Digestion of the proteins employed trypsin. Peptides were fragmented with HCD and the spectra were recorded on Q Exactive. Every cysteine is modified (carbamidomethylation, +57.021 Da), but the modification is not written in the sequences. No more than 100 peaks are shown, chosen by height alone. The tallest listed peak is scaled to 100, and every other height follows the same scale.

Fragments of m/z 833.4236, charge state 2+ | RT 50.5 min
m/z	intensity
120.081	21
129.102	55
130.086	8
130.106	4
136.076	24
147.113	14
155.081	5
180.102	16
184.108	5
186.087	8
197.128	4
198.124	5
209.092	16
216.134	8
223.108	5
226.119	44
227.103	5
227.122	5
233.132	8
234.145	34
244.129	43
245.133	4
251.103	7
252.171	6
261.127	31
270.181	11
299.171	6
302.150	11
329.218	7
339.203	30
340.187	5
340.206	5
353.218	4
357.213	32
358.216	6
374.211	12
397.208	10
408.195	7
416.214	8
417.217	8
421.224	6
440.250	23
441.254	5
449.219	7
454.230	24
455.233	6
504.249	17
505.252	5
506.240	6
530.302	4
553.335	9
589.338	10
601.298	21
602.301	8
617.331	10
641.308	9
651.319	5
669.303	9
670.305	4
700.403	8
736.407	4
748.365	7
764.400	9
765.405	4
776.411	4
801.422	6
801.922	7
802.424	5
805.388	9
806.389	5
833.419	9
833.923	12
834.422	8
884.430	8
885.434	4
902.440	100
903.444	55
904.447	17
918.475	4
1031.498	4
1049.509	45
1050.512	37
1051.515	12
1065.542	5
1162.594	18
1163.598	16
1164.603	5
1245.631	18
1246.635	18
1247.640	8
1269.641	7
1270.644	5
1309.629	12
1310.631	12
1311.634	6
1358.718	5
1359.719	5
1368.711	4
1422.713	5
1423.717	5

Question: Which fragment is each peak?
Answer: y1 (147.113), y2 (234.145), y3 (397.208), y4 (454.230), y5 (601.298), y6 (748.365), y7 (805.388), y8 (902.440), y9 (1049.509), y10 (1162.594), y11 (1309.629), y12 (1422.713), b2 (244.129), b3 (357.213), b4 (504.249), b5 (617.331), b6 (764.400), b8 (918.475), b9 (1065.542), b11 (1269.641), y1-H2O (129.102), y1-NH3 (130.086), y8-H2O (884.430), y9-H2O (1031.498), y11-CH4SO (1245.631), y12-CH4SO (1358.718), b2-H2O (226.119), b2-NH3 (227.103), b3-H2O (339.203), b3-NH3 (340.187), b4-CH4SO (440.250), b5-CH4SO (553.335), b6-CH4SO (700.403), a2 (216.134), a3 (329.218), a5 (589.338), a6 (736.407), precursor-CH4SO 2+ (801.422), precursor 2+ (833.419), PG internal (155.081), YS-CO internal (223.108), IM(+15.99)-CO internal (233.132), YS internal (251.103), IM(+15.99) internal (261.127), FPG internal (302.150), IM(+15.99)I internal (374.211), M(+15.99)IF internal (408.195), FPGF internal (449.219), M(+15.99)IFP internal (505.252), PGFFG internal (506.240), PGFFGY internal (669.303), Imm-F (120.081), Imm-Y (136.076), y1-H2O 13C (130.106), b2-H2O 13C (227.122), b2 13C (245.133), b3-H2O 13C (340.206), b3 13C (358.216), b4-CH4SO 13C (441.254), y4 13C (455.233), y5 13C (602.301), PGFFGY internal 13C (670.305), b6 13C (765.405), precursor-CH4SO 2+ 13C (801.922), precursor-CH4SO 2+ 13C2 (802.424), y7 13C (806.389), precursor 2+ 13C (833.923), precursor 2+ 13C2 (834.422), y8-H2O 13C (885.434), y8 13C (903.444), y8 13C2 (904.447), y9 13C (1050.512), y9 13C2 (1051.515), y10 13C (1163.598), y10 13C2 (1164.603), y11-CH4SO 13C (1246.635), y11-CH4SO 13C2 (1247.640), b11 13C (1270.644), y11 13C (1310.631), y11 13C2 (1311.634), y12-CH4SO 13C (1359.719), y12 13C (1423.717)

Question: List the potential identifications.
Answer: DKIM(+15.99)IFPGFFGYSK
Confidence: confident

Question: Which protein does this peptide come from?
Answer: Aspartokinase (Cthe_1375, A3DF78, Acetivibrio thermocellus), residues 174 to 187.

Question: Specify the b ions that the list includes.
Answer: b2, b3, b4, b5, b6, b8, b9 and b11.

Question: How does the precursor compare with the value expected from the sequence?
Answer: We calculate m/z 833.4209, so the error is +3.2 ppm.